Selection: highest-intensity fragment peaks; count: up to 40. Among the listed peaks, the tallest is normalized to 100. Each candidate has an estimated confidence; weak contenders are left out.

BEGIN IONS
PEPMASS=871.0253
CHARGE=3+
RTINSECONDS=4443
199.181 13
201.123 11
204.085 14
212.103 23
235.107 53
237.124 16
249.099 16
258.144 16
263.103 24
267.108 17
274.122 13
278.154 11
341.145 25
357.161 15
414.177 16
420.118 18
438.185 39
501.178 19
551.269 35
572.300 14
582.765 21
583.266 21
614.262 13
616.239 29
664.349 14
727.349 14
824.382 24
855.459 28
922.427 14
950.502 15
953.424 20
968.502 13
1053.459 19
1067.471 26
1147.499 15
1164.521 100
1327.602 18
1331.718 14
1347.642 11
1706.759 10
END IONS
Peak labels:
212.103 int PN
235.107 a_2
263.103 b_2
274.122 int C[Carbamidomethyl]I
278.154 y_2
341.145 int PNE
357.161 int PVC[Carbamidomethyl]
420.118 int C[Carbamidomethyl]GSD
438.185 y_3
501.178 int PNEC[Carbamidomethyl]
551.269 y_4
582.765 y_9++
583.266 y_9++ 13C
614.262 int PNEC[Carbamidomethyl]I
616.239 int PVC[Carbamidomethyl]GSD
664.349 y_5
727.349 int PNEC[Carbamidomethyl]IL
824.382 y_6
953.424 y_7
1067.471 y_8
1147.499 y_9-NH3
1164.521 y_9
Interpretation: DFSPVC[Carbamidomethyl]GSDMSTYPNEC[Carbamidomethyl]ILC[Carbamidomethyl]MK
P(correct): 0.90
Also possible: n/a
Modified residues: carbamidomethylation on C6, carbamidomethylation on C17 and carbamidomethylation on C20
Elemental formula: C108H167N27O38S5
Monoisotopic mass: 2610.0569 Da
Mass error: -1.1 ppm
Bonds covered: 9 of 21
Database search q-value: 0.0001
Observed mass: 2610.054 Da

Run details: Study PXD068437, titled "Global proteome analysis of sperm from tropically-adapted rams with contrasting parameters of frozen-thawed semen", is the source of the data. Sample: Ovis aries. Protein cleavage by trypsin. Mass spectrometer used: Q Exactive Plus.